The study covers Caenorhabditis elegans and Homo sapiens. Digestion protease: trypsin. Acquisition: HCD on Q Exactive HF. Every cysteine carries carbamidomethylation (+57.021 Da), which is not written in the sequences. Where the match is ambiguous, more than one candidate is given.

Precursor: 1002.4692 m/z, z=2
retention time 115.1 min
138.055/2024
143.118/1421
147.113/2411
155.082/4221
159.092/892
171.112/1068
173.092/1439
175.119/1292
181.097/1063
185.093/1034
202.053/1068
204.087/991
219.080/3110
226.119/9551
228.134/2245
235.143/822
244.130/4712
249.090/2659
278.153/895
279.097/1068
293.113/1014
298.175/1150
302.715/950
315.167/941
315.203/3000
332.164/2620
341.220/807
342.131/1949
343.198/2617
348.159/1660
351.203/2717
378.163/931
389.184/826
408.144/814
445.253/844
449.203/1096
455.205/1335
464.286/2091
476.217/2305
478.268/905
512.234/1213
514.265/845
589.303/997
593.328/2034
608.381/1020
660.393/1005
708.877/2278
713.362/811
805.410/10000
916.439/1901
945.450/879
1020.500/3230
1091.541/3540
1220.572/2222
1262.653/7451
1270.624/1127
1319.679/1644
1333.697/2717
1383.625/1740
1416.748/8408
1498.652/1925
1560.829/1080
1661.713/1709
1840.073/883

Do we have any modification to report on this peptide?
No modification to report.

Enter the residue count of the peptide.
The peptide has 18 residues.

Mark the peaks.
147.113 (y1 +K), 351.203 (y3 +GF), 464.286 (y4 +L), 593.328 (y5 +E), 805.410 (y7 +PD), 1020.500 (y9 +SQ), 1091.541 (y10 +A), 1220.572 (y11 +E), 1383.625 (y12 +Y), 1498.652 (y13 +D), 1661.713 (y14 +Y), 173.092 (b2 +AT), 244.130 (b3 +A), 343.198 (b4 +V), 155.082 (b2-H2O), 226.119 (b3-H2O), 315.203 (a4), 143.118 (AV-CO internal), 171.112 (AV internal), 279.097 (YD internal), 293.113 (YE internal), 342.131 (PDE internal), 378.163 (VYD internal), 449.203 (AVYD internal), 512.234 (PDELG internal)

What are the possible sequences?
ATAVYDYEASQPDELGFK, probability 99%

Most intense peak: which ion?
m/z 805.410 is assigned as y7, that is, the last 7 residues (PDELGFK), charge 1+.